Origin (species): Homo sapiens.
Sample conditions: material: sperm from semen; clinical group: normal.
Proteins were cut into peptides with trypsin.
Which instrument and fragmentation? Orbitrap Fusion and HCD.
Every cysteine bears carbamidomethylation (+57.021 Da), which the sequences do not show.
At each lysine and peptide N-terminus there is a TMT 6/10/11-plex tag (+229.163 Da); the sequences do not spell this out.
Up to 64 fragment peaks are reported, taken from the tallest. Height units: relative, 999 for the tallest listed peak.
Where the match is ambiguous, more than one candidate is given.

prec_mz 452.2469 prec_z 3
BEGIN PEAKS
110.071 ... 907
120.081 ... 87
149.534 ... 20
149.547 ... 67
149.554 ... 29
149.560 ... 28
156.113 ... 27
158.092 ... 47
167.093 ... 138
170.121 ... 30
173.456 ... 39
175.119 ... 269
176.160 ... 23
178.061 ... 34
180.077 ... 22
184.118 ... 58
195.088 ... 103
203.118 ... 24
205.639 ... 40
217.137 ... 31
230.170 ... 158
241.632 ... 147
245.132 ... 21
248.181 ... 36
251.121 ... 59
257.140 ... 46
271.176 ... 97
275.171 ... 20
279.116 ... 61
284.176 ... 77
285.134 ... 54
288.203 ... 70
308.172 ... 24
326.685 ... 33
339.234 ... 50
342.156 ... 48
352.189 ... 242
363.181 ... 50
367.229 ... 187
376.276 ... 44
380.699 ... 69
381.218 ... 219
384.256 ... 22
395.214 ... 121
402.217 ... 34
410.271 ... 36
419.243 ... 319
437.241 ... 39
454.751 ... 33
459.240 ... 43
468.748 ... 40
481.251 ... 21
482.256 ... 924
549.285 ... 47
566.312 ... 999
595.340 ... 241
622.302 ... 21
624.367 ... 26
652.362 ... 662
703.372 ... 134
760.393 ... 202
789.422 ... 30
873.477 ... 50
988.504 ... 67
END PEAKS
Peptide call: HDLGHFMLR
Confidence: very high, 99%
Close rivals: none close
PTMs: only the fixed ones; Formula: C58[13C]4H96N17[15N]O14S; Theoretical neutral mass: 1353.7179 Da; Error: +0.7 ppm; Share of listed intensity explained: 87%; Cleavages seen: 8 of 8; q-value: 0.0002; Source protein: Flavin reductase (NADPH) (BLVRB, P30043); Position in protein: 179-187; Species: Homo sapiens; Neutral mass: 1353.719 Da; Order taken from the database: none
Peaks accounted for: y4 566.312, b2 482.256, imm. H 110.071, b4 652.362, y3 419.243, y1 175.119, y5++ 352.189, b3 595.340, y6 760.393, b1 367.229, whole tag 230.170, b2++ 241.632, int GH-CO 167.093, y5 703.372, b5++ 395.214, int GH 195.088, y2-NH3 271.176, imm. F 120.081, y2 288.203, y6++ 380.699, y8 988.504, int FM 279.116, int FM-CO 251.121, b1++ 184.118, int HF 285.134, y7 873.477, a1 339.234, int GHF 342.156, y4-NH3 549.285, y1-NH3 158.092, int HF-CO 257.140, b6++ 468.748, y7++ 437.241, y3-NH3 402.217, b4++ 326.685, int ML-CO 217.137, b5 789.422, a4 624.367, int LGH 308.172, int ML 245.132